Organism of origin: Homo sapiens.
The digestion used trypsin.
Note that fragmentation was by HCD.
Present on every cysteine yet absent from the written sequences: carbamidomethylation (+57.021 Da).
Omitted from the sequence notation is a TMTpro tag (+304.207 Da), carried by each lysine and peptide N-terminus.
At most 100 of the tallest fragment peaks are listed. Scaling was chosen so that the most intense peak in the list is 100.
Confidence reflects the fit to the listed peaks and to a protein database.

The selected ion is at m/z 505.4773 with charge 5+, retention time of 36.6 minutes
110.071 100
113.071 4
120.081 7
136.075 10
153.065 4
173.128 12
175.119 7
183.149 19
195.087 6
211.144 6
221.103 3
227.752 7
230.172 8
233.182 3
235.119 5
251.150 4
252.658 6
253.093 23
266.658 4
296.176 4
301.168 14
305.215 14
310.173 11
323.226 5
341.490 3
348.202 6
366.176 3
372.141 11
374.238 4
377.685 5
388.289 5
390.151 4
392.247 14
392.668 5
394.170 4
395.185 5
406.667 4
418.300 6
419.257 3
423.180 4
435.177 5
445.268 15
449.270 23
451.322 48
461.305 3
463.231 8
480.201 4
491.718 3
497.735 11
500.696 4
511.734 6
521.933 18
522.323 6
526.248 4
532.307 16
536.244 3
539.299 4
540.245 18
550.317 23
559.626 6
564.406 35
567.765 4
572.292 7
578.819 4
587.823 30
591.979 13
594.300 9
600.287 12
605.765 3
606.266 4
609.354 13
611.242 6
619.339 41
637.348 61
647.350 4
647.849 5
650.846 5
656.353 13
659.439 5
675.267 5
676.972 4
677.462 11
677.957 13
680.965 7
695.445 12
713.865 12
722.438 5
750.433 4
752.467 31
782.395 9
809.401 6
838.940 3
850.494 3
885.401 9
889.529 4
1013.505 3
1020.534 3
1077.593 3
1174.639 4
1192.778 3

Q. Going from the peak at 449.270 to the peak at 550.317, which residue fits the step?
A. Difference 101.047, in line with threonine (T) (residue mass 101.048).

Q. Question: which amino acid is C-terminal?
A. Lysine (K).

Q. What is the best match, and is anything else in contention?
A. SGTSIPLHDHPGMHGMLK (high)

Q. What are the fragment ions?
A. 110.071 (immonium H); 183.149 (internal IP-CO); 195.087 (internal HG); 211.144 (internal IP); 235.119 (internal HP); 251.150 (internal LH); 253.093 (internal HD); 305.215 (cleaved tag); 348.202 (internal PLH); 366.176 (internal LHD); 390.151 (internal HDH); 392.247 (b1); 423.180 (internal HPGM); 445.268 (y5++); 449.270 (b2); 451.322 (y1); 463.231 (internal PLHD); 480.201 (internal PGMHG); 521.933 (y11+++); 522.323 (a3); 532.307 (b3-H2O); 539.299 (y7++); 550.317 (b3); 559.626 (y12+++); 564.406 (y2); 587.823 (y8++); 591.979 (y13+++); 600.287 (internal PLHDH); 609.354 (a4); 611.242 (internal PGMHGM); 619.339 (b4-H2O); 637.348 (b4); 647.849 (y9-NH3++); 656.353 (y9++); 695.445 (y3); 713.865 (y10++); 722.438 (a5); 750.433 (b5); 752.467 (y4); 782.395 (y11++); 838.940 (y12++); 889.529 (y5); 1077.593 (y7); 1174.639 (y8)

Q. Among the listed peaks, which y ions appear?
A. y1, y2, y3, y4, y5, y7, y8, y9, y10, y11, y12 and y13.